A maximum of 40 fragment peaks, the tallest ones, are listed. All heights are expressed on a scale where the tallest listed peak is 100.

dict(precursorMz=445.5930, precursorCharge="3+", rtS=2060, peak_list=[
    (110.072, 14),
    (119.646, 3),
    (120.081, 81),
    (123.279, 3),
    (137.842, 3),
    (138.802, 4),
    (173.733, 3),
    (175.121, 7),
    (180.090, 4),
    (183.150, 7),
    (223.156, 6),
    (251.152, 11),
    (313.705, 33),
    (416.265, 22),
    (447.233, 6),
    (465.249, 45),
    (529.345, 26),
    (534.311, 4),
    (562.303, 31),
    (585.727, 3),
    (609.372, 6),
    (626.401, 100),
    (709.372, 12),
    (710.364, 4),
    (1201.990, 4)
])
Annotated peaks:
* 110.072 = immonium H
* 120.081 = immonium F
* 175.121 = y1
* 223.156 = a2
* 251.152 = b2
* 313.705 = y5++
* 416.265 = y3
* 465.249 = b4
* 529.345 = y4
* 534.311 = a5
* 562.303 = b5
* 609.372 = y5-NH3
* 626.401 = y5
* 709.372 = b6
Likeliest peptide: HLVDPFPLLQR
Confidence in the match: very strong
Modifications: none
Chemical formula: C63H99N17O15
Theoretical neutral mass: 1333.7507 Da
Mass error: +4.9 ppm
Backbone bonds with an ion: 7 of 10

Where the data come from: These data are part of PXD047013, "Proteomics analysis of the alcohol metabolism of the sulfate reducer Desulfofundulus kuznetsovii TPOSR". Sample from Desulfofundulus sp. TPOSR. The sample: strain: TPOSR (DSM 110707); genome: GCF_011393055.1; material: cells; treatment: lactate (20 mM) as electron donor; time: mid-exponential phase. The digest was prepared with trypsin. Instrument: Orbitrap Exploris 480, HCD.